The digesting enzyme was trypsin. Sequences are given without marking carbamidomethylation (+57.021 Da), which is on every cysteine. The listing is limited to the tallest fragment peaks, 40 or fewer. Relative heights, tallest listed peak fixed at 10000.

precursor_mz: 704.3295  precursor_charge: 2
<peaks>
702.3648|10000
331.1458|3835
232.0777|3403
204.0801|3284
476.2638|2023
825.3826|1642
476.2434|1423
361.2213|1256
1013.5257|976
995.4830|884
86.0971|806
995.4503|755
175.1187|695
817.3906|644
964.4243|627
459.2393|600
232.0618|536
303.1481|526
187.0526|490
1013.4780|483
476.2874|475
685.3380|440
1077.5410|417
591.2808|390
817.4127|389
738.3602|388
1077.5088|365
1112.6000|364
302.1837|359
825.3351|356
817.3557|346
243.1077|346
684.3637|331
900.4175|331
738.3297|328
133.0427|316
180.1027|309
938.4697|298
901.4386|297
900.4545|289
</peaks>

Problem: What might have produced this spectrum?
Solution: {"CAVLM[Oxidation]DPEGPFR": "99%"}

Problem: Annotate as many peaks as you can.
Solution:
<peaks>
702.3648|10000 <y6>
331.1458|3835 <b3>
232.0777|3403 <b2>
204.0801|3284 <a2>
476.2638|2023 <y4>
825.3826|1642 <?>
476.2434|1423 <?>
361.2213|1256 <?>
1013.5257|976 <y9-CH4SO>
995.4830|884 <?>
86.0971|806 <Imm-L/I>
995.4503|755 <?>
175.1187|695 <y1>
817.3906|644 <y7>
964.4243|627 <y8>
459.2393|600 <y4-NH3>
232.0618|536 <?>
303.1481|526 <a3>
187.0526|490 <?>
1013.4780|483 <?>
476.2874|475 <?>
685.3380|440 <y6-NH3>
1077.5410|417 <?>
591.2808|390 <?>
817.4127|389 <?>
738.3602|388 <?>
1077.5088|365 <y9>
1112.6000|364 <?>
302.1837|359 <?>
825.3351|356 <?>
817.3557|346 <?>
243.1077|346 <?>
684.3637|331 <?>
900.4175|331 <y8-CH4SO>
738.3297|328 <?>
133.0427|316 <a1>
180.1027|309 <?>
938.4697|298 <?>
901.4386|297 <?>
900.4545|289 <?>
</peaks>
Further peaks fit a co-eluting peptide: LGNQGLSFDDSVR/2 at m/z 704.35, with 361.2213 y3, 476.2434 y4, 591.2808 y5, 825.3826 y7, 938.4697 y8, 995.4830 y9